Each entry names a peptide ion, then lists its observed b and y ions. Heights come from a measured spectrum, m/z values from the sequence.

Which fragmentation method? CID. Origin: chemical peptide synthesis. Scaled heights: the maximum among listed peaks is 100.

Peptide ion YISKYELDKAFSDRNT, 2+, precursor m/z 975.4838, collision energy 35
364.187	3	b3
390.210	21	y3
492.282	5	b4
505.237	3	y4
592.269	17	y5
655.345	11	b5
679.853	1	b11++
723.369	1	b12++
729.847	4	y12++
739.337	33	y6
784.388	12	b6
793.894	17	y13++
810.374	42	y7
837.410	61	y14++
858.933	19	b14++
893.952	6	y15++
897.472	19	b7
915.955	37	b15++
938.469	100	y8
1012.499	50	b8
1053.496	31	y9
1140.594	16	b9
1166.580	30	y10
1211.631	12	b10
1295.623	35	y11
1358.699	15	b11
1445.731	3	b12
1458.686	40	y12
1560.758	21	b13
1586.781	2	y13
1673.813	5	y14

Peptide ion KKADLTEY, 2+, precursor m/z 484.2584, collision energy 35
182.081	60	y1
257.197	5	b2
311.124	16	y2
328.234	7	b3
329.200	4	b6++
393.721	66	b7++
412.171	12	y3
420.211	1	y7++
443.261	27	b4
525.255	10	y4
556.345	26	b5
640.282	18	y5
657.393	62	b6
711.320	4	y6
786.436	100	b7
839.415	14	y7

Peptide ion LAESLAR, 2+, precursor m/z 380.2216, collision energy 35
175.119	4	y1
185.128	40	b2
246.156	8	y2
288.161	4	y5++
314.171	10	b3
323.680	1	y6++
359.240	6	y3
401.203	3	b4
446.272	24	y4
514.287	3	b5
575.315	100	y5
646.352	13	y6

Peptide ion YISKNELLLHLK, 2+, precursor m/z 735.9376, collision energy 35
260.197	6	y2
277.155	6	b2
364.187	8	b3
397.256	16	y3
492.282	7	b4
510.340	22	y4
537.813	3	b9++
554.348	8	y9++
597.864	100	y10++
606.325	40	b5
623.424	16	y5
654.406	14	y11++
662.885	24	b11++
848.451	10	b7
865.551	14	y7
961.535	15	b8
979.594	49	y8
1074.619	25	b9
1107.688	5	y9
1194.720	33	y10
1211.678	14	b10
1324.762	5	b11

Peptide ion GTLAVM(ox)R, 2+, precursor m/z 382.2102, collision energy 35
159.076	13	b2
175.119	9	y1
272.160	10	b3
303.176	100	y5++
322.154	24	y2
343.198	41	b4
353.699	16	y6++
421.223	75	y3
442.266	14	b5
492.260	83	y4
589.301	6	b6
605.344	48	y5

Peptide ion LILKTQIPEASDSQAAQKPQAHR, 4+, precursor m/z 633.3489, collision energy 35
227.175	4	b2
405.776	3	b7++
454.302	1	b8++
468.354	4	b4
475.239	1	y13+++
498.918	3	y14+++
503.781	4	y9++
518.824	2	b9++
554.342	2	b10++
567.810	1	y10++
569.402	3	b5
574.284	100	y16+++
597.858	1	b11++
608.326	2	y5
611.326	9	y11++
611.978	2	y17+++
668.839	4	y12++
697.461	7	b6
698.888	4	b13++
712.355	10	y13++
731.045	3	y20+++
747.874	9	y14++
762.917	7	b14++
768.740	41	y21+++
798.436	3	b15++
806.435	2	y22+++
810.545	25	b7
812.395	8	y15++
860.922	38	y16++

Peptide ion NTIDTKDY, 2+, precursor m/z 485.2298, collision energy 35
182.081	7	y1
216.098	41	b2
297.108	6	y2
329.182	23	b3
377.685	3	y6++
394.693	1	b7++
425.203	4	y3
428.208	10	y7++
444.209	8	b4
526.251	13	y4
545.257	4	b5
641.278	92	y5
673.352	6	b6
754.362	100	y6
788.378	13	b7
855.409	1	y7

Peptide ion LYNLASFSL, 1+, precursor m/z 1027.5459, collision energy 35
391.198	27	b3
453.234	2	y4
504.282	21	b4
524.271	11	y5
575.319	25	b5
637.356	11	y6
662.351	21	b6
751.398	25	y7
809.419	100	b7
896.451	95	b8
914.462	16	y8

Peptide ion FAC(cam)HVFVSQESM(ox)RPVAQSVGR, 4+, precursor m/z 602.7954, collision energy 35
219.113	4	b2
232.140	2	y2
258.605	2	b4++
308.139	1	b5++
309.172	2	y6++
331.209	4	y3
358.706	1	y7++
372.870	2	y10+++
381.673	8	b6++
407.233	3	y8++
418.241	21	y4
431.207	23	b7++
444.894	2	y12+++
474.723	15	b8++
485.283	7	y9++
487.581	19	y13+++
516.202	45	b4
532.575	5	b13+++
538.753	33	b9++
546.299	14	y5
549.614	10	y15+++
558.801	15	y10++
564.926	2	b14+++
615.271	8	b5
617.337	7	y6
621.627	5	b16+++
631.660	2	y17+++
646.790	9	b11++
666.838	100	y12++
677.346	2	y18+++
693.324	6	b18+++
716.405	3	y7
720.308	5	b12++
726.347	1	b19+++
730.867	54	y13++
745.354	2	b20+++
762.339	16	b6
774.383	53	y14++
798.358	8	b13++
813.458	5	y8
823.918	9	y15++
861.408	40	b7
896.419	6	b15++
897.452	8	y16++
931.937	5	b16++
948.440	8	b8
995.967	4	b17++
1076.498	2	b9